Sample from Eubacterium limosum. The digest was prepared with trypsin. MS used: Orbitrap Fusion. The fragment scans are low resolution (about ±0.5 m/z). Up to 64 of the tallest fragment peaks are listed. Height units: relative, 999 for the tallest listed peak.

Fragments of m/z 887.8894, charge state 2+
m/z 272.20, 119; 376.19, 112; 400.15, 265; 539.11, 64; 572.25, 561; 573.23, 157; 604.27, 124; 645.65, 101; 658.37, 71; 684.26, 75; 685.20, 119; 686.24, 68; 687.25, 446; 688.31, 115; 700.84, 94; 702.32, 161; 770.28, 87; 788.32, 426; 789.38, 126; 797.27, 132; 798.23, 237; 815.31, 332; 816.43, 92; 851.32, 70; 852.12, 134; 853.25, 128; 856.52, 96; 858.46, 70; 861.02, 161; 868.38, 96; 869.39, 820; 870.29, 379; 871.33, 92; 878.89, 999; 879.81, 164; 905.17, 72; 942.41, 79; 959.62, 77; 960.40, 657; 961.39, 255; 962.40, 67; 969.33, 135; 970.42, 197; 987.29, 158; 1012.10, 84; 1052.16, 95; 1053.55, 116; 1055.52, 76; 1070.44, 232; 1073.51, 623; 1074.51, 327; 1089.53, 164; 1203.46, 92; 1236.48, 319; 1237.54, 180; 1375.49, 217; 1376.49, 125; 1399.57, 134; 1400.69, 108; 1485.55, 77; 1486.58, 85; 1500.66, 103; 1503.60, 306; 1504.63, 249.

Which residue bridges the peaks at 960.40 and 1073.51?
The match is leucine or isoleucine (L/I): gap 113.11, residue mass 113.08.

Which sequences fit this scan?
C[+57.0215]NTYYLATTDGDQPR (prob. 99%)

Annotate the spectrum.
{"y2": 272.20, "y3": 400.15, "y5": 572.25, "y6": 687.25, "y7": 788.32, "y9": 960.40, "y10": 1073.51, "y11": 1236.48, "y12": 1399.57, "y13": 1500.66, "b3": 376.19, "b4": 539.11, "b5": 702.32, "b6": 815.31, "b8": 987.29, "b10": 1203.46, "b12": 1375.49, "b13": 1503.60, "y7-H2O": 770.28, "y9-H2O": 942.41, "y10-H2O": 1055.52, "b5-H2O": 684.26, "b5-NH3": 685.20, "b6-H2O": 797.27, "b6-NH3": 798.23, "b7-H2O": 868.38, "b8-H2O": 969.33, "b8-NH3": 970.42, "b9-H2O": 1070.44, "b13-H2O": 1485.55, "b13-NH3": 1486.58, "a7": 858.46, "prec-H2O++": 878.89, "y5 13C": 573.23, "b5-NH3 13C": 686.24, "y6 13C": 688.31, "y7 13C": 789.38, "b6 13C": 816.43, "y9 13C": 961.39, "y10 13C": 1074.51, "y11 13C": 1237.54, "b12 13C": 1376.49, "y12 13C": 1400.69, "b13 13C": 1504.63}